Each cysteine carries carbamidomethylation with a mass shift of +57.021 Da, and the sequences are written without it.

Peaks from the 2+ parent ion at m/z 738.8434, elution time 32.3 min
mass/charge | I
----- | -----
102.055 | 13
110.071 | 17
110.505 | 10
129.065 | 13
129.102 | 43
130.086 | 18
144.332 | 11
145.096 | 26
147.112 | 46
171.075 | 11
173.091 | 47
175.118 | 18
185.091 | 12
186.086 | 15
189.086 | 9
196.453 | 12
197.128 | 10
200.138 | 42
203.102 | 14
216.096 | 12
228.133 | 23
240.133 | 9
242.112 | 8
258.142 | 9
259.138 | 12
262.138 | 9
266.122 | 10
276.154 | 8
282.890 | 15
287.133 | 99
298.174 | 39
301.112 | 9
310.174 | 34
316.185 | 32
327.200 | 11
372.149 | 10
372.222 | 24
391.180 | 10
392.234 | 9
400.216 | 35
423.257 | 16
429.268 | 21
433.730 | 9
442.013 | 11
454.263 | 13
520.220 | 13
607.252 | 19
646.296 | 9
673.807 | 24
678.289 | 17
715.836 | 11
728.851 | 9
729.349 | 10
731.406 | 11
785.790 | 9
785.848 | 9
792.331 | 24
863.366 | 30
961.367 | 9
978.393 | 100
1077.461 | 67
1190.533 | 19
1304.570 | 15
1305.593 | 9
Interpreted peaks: 102.055 imm(E) | 129.102 y1-H2O | 130.086 y1-NH3 | 145.096 a2 | 147.112 y1 | 173.091 b2 | 186.086 internal AN | 200.138 internal NL-CO | 228.133 internal NL | 259.138 a3 | 262.138 y2 | 287.133 b3 | 301.112 internal DAN | 327.200 internal NLV | 372.149 internal DANA | 372.222 a4 | 391.180 y3 | 400.216 b4 | 520.220 y4 | 607.252 y5 | 678.289 y6 | 792.331 y7 | 863.366 y8 | 961.367 y9-NH3 | 978.393 y9 | 1077.461 y10 | 1190.533 y11
Top candidate: TANLVDANASEEDK (secure)
PTMs: none
Molecular formula: C59H97N17O27
Monoisotopic mass: 1475.6740 Da
Mass error: -1.2 ppm
Share of listed intensity explained: 61%
Bonds covered: 12 of 13
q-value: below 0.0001
Source protein: RB binding protein 6, ubiquitin ligase (RBBP6, A0A671V6H2)
Location: 9-22
Taxon: Sparus aurata
Precursor neutral mass: 1475.672 Da

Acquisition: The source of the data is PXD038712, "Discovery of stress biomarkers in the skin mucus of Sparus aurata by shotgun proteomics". Biological source: Sparus aurata. Experimental condition: material: skin mucus; treatment: hypoxia. The digestion used trypsin. MS instrument: Q Exactive.